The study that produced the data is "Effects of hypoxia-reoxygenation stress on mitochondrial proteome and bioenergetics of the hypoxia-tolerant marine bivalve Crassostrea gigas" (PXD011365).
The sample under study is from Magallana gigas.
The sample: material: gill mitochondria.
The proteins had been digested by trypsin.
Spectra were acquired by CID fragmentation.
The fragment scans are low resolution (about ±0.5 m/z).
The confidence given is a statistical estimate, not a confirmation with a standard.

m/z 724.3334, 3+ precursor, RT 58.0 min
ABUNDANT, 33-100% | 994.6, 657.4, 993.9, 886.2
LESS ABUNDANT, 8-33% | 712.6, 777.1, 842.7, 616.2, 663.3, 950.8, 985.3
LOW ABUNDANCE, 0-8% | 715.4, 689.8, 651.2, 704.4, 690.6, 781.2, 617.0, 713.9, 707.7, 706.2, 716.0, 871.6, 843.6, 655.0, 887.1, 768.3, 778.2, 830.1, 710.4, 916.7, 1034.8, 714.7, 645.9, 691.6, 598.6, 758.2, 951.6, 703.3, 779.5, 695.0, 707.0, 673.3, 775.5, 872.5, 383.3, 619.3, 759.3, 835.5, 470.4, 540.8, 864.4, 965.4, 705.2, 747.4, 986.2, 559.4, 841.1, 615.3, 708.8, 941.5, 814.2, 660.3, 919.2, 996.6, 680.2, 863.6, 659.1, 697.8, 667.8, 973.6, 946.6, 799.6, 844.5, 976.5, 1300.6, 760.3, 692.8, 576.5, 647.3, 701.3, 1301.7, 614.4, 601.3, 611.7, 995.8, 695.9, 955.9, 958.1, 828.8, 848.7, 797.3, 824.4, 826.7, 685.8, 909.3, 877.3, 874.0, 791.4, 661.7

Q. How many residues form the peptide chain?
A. It contains 19 residues.

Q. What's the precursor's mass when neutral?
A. (m/z − 1.00728) × 3 = 2169.978 Da.

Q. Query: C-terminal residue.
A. It is arginine (R).

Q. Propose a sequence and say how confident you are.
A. ALSESMEDLDYEDELAGKR, confident

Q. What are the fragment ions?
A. 673.3 -> y6, 540.8 -> y9^2, 655.0 -> y11^2, 712.6 -> y12^2, 777.1 -> y13^2, 842.7 -> y14^2, 886.2 -> y15^2, 950.8 -> y16^2, 993.9 -> y17^2, 663.3 -> y17^3, 619.3 -> b6, 985.3 -> y17-H2O^2 or y17-NH3^2